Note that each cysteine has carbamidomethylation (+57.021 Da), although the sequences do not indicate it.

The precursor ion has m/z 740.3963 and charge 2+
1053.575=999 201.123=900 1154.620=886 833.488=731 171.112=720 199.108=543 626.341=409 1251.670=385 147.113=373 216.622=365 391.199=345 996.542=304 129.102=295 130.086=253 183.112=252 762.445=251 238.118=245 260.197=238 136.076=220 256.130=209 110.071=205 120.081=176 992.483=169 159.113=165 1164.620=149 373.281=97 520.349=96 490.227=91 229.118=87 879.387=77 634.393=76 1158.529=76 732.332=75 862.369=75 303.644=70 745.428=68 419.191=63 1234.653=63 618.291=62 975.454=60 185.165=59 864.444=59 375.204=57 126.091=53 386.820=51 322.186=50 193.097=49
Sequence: EVPTGYAQNFLIK
Estimated confidence: 0.99
Modified residues: none; Molecular formula: C69H106N16O20; Theoretical neutral mass: 1478.7769 Da; Precursor error: +0.8 ppm; From protein: Large ribosomal subunit protein bL9 (rplI, A0AAX1K1Y9); Protein positions: 20-32; Order not fixed by the main ion series: E1-V2
Ions assigned: 147.113 is y1; 260.197 is y2; 373.281 is y3; 520.349 is y4; 634.393 is y5; 762.445 is y6; 833.488 is y7; 996.542 is y8; 1053.575 is y9; 1154.620 is y10; 1251.670 is y11; 626.341 is y11++; 229.118 is b2; 129.102 is y1-H2O; 130.086 is y1-NH3; 745.428 is y6-NH3; 1234.653 is y11-NH3; 201.123 is a2; 171.112 is internal PT-CO; 199.108 is internal PT; 238.118 is internal PTG-H2O; 256.130 is internal PTG; 375.204 is internal NFL; 419.191 is internal PTGY; 490.227 is internal PTGYA; 618.291 is internal PTGYAQ; 120.081 is imm F; 136.076 is imm Y

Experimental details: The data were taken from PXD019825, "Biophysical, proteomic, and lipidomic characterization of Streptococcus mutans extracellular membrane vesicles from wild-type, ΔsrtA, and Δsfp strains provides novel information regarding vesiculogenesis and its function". Sample organism: Streptococcus mutans serotype C. Recorded for this sample: material: cytoplasmic membrane; medium: Terleckyj defined medium; genotype: sfp deletion. Proteins were cut into peptides with trypsin. The experiment used Q Exactive HF as its mass spectrometer.